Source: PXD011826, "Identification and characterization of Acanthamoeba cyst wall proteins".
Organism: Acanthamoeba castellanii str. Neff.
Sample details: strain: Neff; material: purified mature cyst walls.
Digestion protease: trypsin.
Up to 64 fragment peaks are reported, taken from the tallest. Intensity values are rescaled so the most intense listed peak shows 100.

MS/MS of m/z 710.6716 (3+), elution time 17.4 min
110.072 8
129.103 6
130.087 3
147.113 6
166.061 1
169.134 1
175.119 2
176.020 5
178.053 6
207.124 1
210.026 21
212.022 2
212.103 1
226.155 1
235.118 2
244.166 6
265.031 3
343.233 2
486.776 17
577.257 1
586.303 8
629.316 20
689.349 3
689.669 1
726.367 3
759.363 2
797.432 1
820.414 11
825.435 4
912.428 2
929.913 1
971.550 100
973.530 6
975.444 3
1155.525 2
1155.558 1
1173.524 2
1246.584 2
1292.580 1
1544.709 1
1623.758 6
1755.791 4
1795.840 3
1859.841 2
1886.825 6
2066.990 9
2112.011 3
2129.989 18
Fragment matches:
y_1 +K 147.113
y_2 +P 244.166
y_5 +PNM 586.303
y_7 +PH 820.414
y_10 +PTH 1155.558
b_8 975.444
b_10 +PT 1173.524
b_13 +HPH 1544.709
b_15 +PN 1755.791
b_16 +M 1886.825
y_1-H2O 129.103
y_1-NH3 130.087
y_2-H2O 226.155
b_10-H2O 1155.525
b_11-H2O 1292.580
b_14-H2O 1623.758
internal-PHPNM 577.257
H immonium 110.072
Proposed sequence: MESNRPLM[+15.9949]PTHPHPNMPK
Conf.: toss-up, 50%
Runners-up: M[+15.9949]ESNRPLMPTHPHPNMPK - toss-up, 40%
Protein match: Hemerythrin hhe cation binding subfamily protein (ACA1_272250, L8HFD2) | Organism: Acanthamoeba castellanii | Measured neutral mass: 2128.993 Da